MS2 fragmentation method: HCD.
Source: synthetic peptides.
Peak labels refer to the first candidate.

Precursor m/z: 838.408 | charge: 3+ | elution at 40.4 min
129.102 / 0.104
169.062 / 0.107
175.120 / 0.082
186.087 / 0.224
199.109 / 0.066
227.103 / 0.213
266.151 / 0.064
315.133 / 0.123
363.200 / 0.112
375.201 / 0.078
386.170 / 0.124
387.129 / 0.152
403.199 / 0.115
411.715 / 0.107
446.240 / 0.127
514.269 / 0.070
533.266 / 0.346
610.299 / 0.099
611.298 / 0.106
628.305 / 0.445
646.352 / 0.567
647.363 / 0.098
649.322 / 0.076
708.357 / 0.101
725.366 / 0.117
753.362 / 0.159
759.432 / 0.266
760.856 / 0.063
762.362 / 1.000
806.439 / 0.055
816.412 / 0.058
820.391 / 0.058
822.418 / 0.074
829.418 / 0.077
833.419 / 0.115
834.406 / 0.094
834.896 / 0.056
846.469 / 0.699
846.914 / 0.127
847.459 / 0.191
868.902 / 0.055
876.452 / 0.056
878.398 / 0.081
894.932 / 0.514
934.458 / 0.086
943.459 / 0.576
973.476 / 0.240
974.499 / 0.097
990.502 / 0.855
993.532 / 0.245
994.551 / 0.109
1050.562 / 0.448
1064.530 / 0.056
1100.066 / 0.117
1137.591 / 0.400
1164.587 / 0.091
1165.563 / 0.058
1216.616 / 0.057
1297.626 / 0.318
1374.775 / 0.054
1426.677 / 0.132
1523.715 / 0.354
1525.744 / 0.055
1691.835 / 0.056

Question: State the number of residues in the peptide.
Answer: Residues: 24.

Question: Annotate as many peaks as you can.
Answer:
m/z 175.120: y1
m/z 375.201: y3
m/z 446.240: y4
m/z 533.266: y5
m/z 646.352: y6
m/z 759.432: y7
m/z 846.469: y8
m/z 993.532: y9
m/z 1050.562: y10
m/z 1137.591: y11
m/z 1297.626: y12
m/z 649.322: y12^2+
m/z 1426.677: y13
m/z 1523.715: y14
m/z 762.362: y14^2+
m/z 1691.835: y16
m/z 894.932: y17^2+
m/z 943.459: y18^2+
m/z 1064.530: y20^2+
m/z 1100.066: y21^2+
m/z 1164.587: y22^2+
m/z 186.087: b2
m/z 315.133: b3
m/z 386.170: b4
m/z 514.269: b5
m/z 628.305: b6
m/z 725.366: b7
m/z 822.418: b8
m/z 411.715: b8^2+
m/z 990.502: b10
m/z 1216.616: b12
m/z 760.856: b15^2+
m/z 753.362: y14-H2O^2+
m/z 934.458: y18-H2O^2+
m/z 169.062: b2-NH3
m/z 610.299: b6-H2O
m/z 403.199: b8-NH3^2+
m/z 973.476: b10-NH3
m/z 868.902: b17-H2O^2+
m/z 199.109: int. PE-CO
m/z 227.103: int. PE
m/z 266.151: int. PPA

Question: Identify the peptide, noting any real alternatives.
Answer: GQEAKNPPPAPEC(+57.02)SGFSILSAAER
Probability correct: 99%

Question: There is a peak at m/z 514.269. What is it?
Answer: m/z 514.269 is identified as b5, representing the first 5 residues (GQEAK), charge 1+.